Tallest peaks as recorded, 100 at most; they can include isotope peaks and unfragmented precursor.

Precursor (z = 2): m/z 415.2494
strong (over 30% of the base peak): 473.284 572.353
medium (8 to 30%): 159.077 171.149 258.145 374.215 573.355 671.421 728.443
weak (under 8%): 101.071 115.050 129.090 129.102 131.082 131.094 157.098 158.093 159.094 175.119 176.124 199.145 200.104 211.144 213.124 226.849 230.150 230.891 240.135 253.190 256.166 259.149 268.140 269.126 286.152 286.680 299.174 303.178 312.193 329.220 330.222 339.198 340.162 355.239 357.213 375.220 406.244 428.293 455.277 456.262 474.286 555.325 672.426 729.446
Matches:
#1 TGVVVAQR (confidence 0.99)
Mass error: +3.0 ppm
Bond coverage: 7 of 7
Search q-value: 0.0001
Residues whose order the peaks leave open: none
What each peak is: Q immonium = 101.071 | int(GV-CO) = 129.102 | a2 = 131.082 | int(GV) = 157.098 | y1-NH3 = 158.093 | b2 = 159.077 | int(VV-CO) = 171.149 | y1 = 175.119 | y1 iso1 = 176.124 | int(VV) = 199.145 | int(AQ) = 200.104 | a3 = 230.150 | b3-H2O = 240.135 | int(GVV) = 256.166 | b3 = 258.145 | b3 iso1 = 259.149 | y2-NH3 = 286.152 | y5++ = 286.680 | int(VAQ) = 299.174 | y2 = 303.178 | a4 = 329.220 | a4 iso1 = 330.222 | b4 = 357.213 | y3 = 374.215 | y3 iso1 = 375.220 | p-H2O++ = 406.244 | y4-H2O = 455.277 | y4-NH3 = 456.262 | y4 = 473.284 | y4 iso1 = 474.286 | y5-NH3 = 555.325 | y5 = 572.353 | y5 iso1 = 573.355 | y6 = 671.421 | y6 iso1 = 672.426 | y7 = 728.443 | y7 iso1 = 729.446

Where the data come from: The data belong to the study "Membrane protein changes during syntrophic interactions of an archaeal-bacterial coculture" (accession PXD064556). The study covers Nitratidesulfovibrio vulgaris str. Hildenborough and Methanococcus maripaludis S2. Sample details: treatment: monoculture; material: whole cells; medium: CCMA medium, anaerobic, 37 °C; time: stationary phase. The peptides result from digestion with trypsin. Instrument used: Orbitrap Exploris 480. Fragmentation used: HCD.